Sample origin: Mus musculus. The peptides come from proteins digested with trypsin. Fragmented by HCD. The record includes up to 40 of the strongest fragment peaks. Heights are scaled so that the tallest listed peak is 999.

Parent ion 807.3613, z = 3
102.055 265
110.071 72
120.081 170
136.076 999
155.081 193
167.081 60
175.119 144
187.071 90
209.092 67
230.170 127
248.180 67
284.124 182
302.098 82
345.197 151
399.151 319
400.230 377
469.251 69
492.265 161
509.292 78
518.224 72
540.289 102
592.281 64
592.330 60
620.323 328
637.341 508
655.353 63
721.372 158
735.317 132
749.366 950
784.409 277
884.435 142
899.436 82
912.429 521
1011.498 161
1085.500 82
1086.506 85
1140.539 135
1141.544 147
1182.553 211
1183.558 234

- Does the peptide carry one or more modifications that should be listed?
  Yes. To report: a TMT 6/10/11-plex tag on the N-terminus and phosphorylation on S15.

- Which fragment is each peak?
  102.06,imm(E)
120.08,imm(F)
136.08,imm(Y)
155.08,internal PG
175.12,y(1)
187.07,internal GE
230.17,cleaved tag
284.12,internal EPG
302.10,internal GED
345.20,b(1)
399.15,internal PGED
400.23,y(3)
469.25,y(4)-H3PO4
492.27,b(2)
540.29,y(5)-H3PO4
592.33,a(3)
620.32,b(3)
637.34,y(6)-H3PO4
721.37,a(4)
735.32,y(6)
749.37,b(4)
784.41,y(7)-H3PO4
884.44,a(5)
899.44,y(8)-H3PO4
912.43,b(5)
1011.50,b(6)
1085.50,y(10)-H3PO4
1086.51,y(10)-H3PO4 isotope
1140.54,b(7)
1141.54,b(7) isotope
1182.55,y(11)-H3PO4
1183.56,y(11)-H3PO4 isotope

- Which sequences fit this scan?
  [+229.1629]-DFQEYVEPGEDFPAS[+79.9663]PQR
Match probability: 0.99

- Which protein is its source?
  Cytoplasmic dynein 1 light intermediate chain 1 (Dync1li1, Q8R1Q8), residues 193 to 210.